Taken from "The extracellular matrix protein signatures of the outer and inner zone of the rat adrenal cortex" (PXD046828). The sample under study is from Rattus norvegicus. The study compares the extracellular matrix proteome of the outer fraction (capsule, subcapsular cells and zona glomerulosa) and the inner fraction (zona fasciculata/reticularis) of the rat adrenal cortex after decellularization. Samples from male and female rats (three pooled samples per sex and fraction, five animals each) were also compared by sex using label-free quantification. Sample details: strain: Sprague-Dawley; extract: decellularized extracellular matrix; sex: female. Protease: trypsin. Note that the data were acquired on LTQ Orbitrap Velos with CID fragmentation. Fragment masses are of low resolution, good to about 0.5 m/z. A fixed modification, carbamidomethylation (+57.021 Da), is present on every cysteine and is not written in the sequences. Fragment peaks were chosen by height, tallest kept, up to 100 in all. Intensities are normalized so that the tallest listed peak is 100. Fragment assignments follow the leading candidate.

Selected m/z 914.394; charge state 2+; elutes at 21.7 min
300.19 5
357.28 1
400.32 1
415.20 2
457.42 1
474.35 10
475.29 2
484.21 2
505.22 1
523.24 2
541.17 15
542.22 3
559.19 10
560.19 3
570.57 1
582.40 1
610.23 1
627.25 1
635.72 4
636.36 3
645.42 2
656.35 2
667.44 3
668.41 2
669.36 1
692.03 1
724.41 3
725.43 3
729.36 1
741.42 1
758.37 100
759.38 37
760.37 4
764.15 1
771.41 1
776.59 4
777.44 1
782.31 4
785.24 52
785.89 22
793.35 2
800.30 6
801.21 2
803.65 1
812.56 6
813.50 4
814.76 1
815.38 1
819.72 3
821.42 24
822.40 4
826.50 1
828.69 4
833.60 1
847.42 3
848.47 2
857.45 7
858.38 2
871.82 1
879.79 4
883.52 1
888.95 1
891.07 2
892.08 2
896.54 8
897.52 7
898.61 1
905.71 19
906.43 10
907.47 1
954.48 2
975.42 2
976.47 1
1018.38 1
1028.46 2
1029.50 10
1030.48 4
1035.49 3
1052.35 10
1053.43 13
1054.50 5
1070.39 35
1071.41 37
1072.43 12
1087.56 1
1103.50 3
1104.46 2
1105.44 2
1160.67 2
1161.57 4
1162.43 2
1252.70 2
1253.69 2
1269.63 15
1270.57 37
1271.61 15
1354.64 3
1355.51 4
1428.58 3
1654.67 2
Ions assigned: 474.35 [y4]; 475.29 [y4 13C]; 541.17 [b6-H2O]; 559.19 [b6]; 560.19 [b6 13C]; 758.37 [y7]; 759.38 [y7 13C]; 782.31 [b9-H2O]; 785.24 [y16^2]; 800.30 [b9]; 801.21 [b9 13C]; 857.45 [y8]; 858.38 [y8 13C]; 896.54 [y9-H2O]; 905.71 [precursor-H2O^2]; 1052.35 [b12-H2O]; 1053.43 [b12-NH3]; 1054.50 [b12-NH3 13C]; 1070.39 [b12]; 1269.63 [y13]; 1354.64 [b15]
Candidates:
- DGSP[Oxidation]GEP[Oxidation]GANGVP[Oxidation]GNP[Oxidation]GER	70%
- another sequence or form	30%